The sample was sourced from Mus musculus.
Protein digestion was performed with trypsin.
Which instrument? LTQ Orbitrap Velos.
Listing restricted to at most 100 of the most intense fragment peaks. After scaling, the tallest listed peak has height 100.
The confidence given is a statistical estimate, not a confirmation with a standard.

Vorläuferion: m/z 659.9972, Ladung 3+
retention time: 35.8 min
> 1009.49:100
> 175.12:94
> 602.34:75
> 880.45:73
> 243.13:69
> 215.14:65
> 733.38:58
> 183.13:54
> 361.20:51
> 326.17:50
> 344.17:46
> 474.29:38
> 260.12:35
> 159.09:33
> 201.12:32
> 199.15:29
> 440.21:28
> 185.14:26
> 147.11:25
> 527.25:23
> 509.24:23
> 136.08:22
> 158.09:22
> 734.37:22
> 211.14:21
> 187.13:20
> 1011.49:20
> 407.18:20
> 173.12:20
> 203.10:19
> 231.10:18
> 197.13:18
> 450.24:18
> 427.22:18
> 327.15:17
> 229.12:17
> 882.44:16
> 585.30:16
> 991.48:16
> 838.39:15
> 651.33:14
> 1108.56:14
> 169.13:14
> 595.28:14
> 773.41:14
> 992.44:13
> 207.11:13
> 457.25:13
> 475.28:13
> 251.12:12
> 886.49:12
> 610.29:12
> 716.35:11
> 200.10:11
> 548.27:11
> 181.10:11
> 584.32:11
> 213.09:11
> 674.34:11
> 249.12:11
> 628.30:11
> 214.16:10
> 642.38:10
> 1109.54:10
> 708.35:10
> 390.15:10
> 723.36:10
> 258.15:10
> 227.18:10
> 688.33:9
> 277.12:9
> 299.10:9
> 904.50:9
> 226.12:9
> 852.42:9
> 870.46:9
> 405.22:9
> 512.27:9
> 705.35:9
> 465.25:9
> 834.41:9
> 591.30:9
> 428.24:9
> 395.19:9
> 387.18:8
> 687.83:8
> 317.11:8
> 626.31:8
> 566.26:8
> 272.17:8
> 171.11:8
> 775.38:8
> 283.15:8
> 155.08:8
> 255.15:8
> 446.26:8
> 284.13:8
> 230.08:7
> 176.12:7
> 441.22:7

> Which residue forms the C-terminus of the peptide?
Arginine (R)

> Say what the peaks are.
158.09 → y_1-NH3
159.09 → imm(W)
175.12 → y_1
211.14 → internal PL
215.14 → a_2
229.12 → internal LD
230.08 → internal DN
243.13 → b_2
249.12 → internal EF-CO
277.12 → internal EF
299.10 → internal DNS-H2O
317.11 → internal DNS
326.17 → b_3-H2O
344.17 → y_2-NH3
361.20 → y_2
427.22 → internal TPLD
474.29 → y_3
527.25 → internal PLDNS
602.34 → y_4
651.33 → b_6-H2O
716.35 → y_5-NH3
733.38 → y_5
852.42 → b_8-H2O
880.45 → y_6
991.48 → y_7-H2O
1009.49 → y_7
1108.56 → y_8

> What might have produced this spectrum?
LETPLDNSVEFMQIWR, near certain

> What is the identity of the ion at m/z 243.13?
For m/z 243.13, the assignment is b_2: the first 2 residues (LE), charge 1+.

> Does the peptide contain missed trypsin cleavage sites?
No missed sites.

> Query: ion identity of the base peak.
The peak at m/z 1009.49 comes from y_7, that is, the last 7 residues (EFMQIWR), charge 1+.